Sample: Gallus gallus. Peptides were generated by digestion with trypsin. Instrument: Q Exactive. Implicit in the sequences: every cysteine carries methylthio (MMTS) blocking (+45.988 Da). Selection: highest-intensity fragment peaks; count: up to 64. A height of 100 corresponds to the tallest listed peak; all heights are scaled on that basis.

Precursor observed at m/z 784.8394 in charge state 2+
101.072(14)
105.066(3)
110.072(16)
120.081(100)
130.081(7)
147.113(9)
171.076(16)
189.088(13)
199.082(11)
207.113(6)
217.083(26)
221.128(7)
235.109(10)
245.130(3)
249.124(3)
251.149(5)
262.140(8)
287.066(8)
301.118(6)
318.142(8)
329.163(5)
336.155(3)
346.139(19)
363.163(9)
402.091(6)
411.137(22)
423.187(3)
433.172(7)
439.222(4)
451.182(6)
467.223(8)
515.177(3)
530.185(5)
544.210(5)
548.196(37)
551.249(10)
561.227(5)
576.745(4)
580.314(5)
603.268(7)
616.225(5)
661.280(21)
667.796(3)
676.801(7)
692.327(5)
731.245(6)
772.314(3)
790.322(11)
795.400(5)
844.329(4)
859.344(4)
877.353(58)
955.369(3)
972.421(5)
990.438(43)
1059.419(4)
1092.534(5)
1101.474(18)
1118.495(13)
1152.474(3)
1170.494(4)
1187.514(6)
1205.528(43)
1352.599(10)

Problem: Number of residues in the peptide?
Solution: It contains 13 residues.

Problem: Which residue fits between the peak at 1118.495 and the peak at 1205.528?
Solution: Between the peaks lies a gap of 87.033, matching serine (S), for which the residue mass is 87.032.

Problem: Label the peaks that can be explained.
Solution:
ion	m/z
y1 +K	147.113
y2 +D	262.140
y3 +C	411.137
y4 +H	548.196
y5 +L	661.280
y6 +E	790.322
y7 +S	877.353
y8 +L	990.438
y9 +Q	1118.495
y10 +S	1205.528
y10(2+)	603.268
y11 +F	1352.599
y11(2+)	676.801
b2 +N[+0.9840]T	217.083
b4 +FS	451.182
b6 +QL	692.327
y4-18	530.185
y6-18	772.314
y7-18	859.344
y8-18	972.421
y9-17	1101.474
y10-18	1187.514
y11-18(2+)	667.796
b3-18	346.139
b4-18	433.172
b5-18	561.227
a2	189.088
a3	336.155
a4	423.187
FS-28 internal	207.113
TF-28 internal	221.128
FS internal	235.109
TF internal	249.124
LH internal	251.149
HC internal	287.066
FSQ internal	363.163
HCD internal	402.091
SELH internal	467.223
LHCD internal	515.177
imm Q	101.072
imm H	110.072
imm F	120.081

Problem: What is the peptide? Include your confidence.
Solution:
* N[+0.9840]TFSQLSELHCDK, firm

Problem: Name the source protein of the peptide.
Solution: Hemoglobin subunit beta (HBB, P02112), residues 84 to 96; it is shared, with other genes numbering 1.

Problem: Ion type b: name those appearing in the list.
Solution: b2, b4 and b6.